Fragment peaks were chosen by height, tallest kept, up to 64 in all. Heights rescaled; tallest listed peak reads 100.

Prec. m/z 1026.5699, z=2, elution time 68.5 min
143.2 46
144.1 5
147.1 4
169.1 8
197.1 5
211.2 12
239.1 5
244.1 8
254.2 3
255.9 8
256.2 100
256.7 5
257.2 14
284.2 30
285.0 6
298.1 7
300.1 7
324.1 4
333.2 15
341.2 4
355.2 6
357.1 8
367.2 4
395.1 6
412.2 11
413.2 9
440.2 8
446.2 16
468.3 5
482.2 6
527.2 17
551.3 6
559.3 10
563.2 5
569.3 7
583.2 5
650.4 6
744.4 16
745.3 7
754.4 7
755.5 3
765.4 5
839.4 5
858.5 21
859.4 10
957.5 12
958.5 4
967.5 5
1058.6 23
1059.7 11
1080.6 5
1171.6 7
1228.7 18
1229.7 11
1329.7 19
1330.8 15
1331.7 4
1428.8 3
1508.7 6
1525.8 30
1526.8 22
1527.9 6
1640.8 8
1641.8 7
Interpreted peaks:
y1 +K: 147.1
y3 +GE: 333.2
y4 +I: 446.2
y5 +I: 559.3
y7 +GQ: 744.4
y8 +N: 858.5
y9 +V: 957.5
y10 +T: 1058.6
y11 +L: 1171.6
y12 +G: 1228.7
y13 +T: 1329.7
y14 +V: 1428.8
y15 +P: 1525.8
y16 +D: 1640.8
b2 +(cam)-LI: 284.2
b3 +Q: 412.2
b4 +D: 527.2
y15-NH3: 1508.7
y15-H2O(2+): 754.4
b3-NH3: 395.1
a1: 143.2
a2: 256.2
y7 M+1: 745.3
y8 M+1: 859.4
y9 M+1: 958.5
y10 M+1: 1059.7
y12 M+1: 1229.7
y13 M+1: 1330.8
y15 M+1: 1526.8
y16 M+1: 1641.8
Proposed peptides:
* (cam)-LIQDPVTGLTVNGQIIGEK 0.65
Measured neutral mass: 2051.125 Da

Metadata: Protein digestion was performed with trypsin. MS2 fragmentation method: HCD. The fragment scans are low resolution (about ±0.5 m/z).